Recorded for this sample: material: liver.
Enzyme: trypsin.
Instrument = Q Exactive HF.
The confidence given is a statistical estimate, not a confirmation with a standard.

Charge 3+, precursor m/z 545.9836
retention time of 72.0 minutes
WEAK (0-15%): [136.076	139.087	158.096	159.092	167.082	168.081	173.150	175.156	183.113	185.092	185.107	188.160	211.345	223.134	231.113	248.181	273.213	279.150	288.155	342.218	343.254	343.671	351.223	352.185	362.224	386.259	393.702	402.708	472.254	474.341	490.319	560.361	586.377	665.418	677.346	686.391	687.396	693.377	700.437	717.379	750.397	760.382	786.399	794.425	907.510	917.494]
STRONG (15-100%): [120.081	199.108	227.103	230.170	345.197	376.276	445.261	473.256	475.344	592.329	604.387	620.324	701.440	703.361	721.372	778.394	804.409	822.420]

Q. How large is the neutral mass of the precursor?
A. 1634.929 Da = 3 × (m/z − 1.00728).

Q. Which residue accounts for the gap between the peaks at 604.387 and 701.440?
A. For a gap of 97.053, the match is proline (P), with residue mass 97.053.

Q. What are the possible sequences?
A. [TMT6plex]-DQFTTLPEVK[TMT6plex]
Confidence: very high, 99%
Alternatives: none found

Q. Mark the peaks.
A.
| m/z | ion |
|---|---|
| 376.276 | y(1) |
| 475.344 | y(2) |
| 604.387 | y(3) |
| 701.440 | y(4) |
| 351.223 | y(4)(2+) |
| 345.197 | b(1) |
| 473.256 | b(2) |
| 620.324 | b(3) |
| 721.372 | b(4) |
| 822.420 | b(5) |
| 586.377 | y(3)-18 |
| 342.218 | y(4)-18(2+) |
| 703.361 | b(4)-18 |
| 804.409 | b(5)-18 |
| 917.494 | b(6)-18 |
| 445.261 | a(2) |
| 592.329 | a(3) |
| 693.377 | a(4) |
| 794.425 | a(5) |
| 199.108 | internal PE-28 |
| 227.103 | internal PE |
| 120.081 | imm F |
| 230.170 | tag ion |

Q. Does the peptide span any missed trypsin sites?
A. Zero.

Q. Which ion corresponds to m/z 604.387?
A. m/z 604.387 is identified as y(3), representing the last 3 residues (EVK), charge 1+.

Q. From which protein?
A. Uricase (Uox, P25688), residues 176 to 185.

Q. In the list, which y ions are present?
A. y1, y2, y3 and y4.